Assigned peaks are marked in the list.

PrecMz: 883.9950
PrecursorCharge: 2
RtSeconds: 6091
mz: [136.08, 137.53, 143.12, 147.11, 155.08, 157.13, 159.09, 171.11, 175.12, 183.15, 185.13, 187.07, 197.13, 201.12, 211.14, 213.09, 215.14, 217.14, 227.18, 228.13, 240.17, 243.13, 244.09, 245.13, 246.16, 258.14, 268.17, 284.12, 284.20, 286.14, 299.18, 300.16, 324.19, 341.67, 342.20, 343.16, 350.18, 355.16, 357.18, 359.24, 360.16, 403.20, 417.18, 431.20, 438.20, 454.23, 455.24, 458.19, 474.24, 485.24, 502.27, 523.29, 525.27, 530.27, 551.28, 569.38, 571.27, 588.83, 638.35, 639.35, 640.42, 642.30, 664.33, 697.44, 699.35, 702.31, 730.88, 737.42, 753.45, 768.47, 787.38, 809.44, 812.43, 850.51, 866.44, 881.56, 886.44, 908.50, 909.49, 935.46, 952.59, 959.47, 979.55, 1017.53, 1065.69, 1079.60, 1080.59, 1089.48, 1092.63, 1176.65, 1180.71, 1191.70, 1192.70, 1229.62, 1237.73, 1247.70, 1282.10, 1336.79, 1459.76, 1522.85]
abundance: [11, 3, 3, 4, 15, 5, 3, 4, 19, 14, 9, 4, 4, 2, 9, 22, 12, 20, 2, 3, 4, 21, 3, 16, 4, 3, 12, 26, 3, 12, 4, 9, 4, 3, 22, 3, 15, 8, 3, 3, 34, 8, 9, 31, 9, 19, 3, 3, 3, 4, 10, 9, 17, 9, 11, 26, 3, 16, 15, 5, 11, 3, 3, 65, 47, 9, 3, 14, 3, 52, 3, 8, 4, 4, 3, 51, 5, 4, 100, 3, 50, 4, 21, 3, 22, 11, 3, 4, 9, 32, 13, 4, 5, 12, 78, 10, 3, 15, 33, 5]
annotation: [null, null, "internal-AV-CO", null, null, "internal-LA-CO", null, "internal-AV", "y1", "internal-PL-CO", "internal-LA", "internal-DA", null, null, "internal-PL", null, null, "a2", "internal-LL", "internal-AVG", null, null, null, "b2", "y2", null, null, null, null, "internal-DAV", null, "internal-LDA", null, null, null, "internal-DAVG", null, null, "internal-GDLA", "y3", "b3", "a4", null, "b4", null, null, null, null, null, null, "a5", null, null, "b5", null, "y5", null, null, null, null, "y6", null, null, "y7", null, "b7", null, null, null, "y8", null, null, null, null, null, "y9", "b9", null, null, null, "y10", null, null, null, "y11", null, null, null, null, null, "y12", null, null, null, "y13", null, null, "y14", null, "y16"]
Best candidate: MLDAVGDLALAGAPLLAR (0.99)
PTMs: none | Backbone bonds with an ion: 15 of 17 | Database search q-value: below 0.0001 | Species: Paracoccus denitrificans

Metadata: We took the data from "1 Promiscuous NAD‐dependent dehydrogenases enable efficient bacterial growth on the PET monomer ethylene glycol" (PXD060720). The material is from Paracoccus denitrificans SD1. Conditions of this sample: material: cells. Digestion was done with trypsin. Instrument and fragmentation method: Orbitrap Exploris 480, HCD.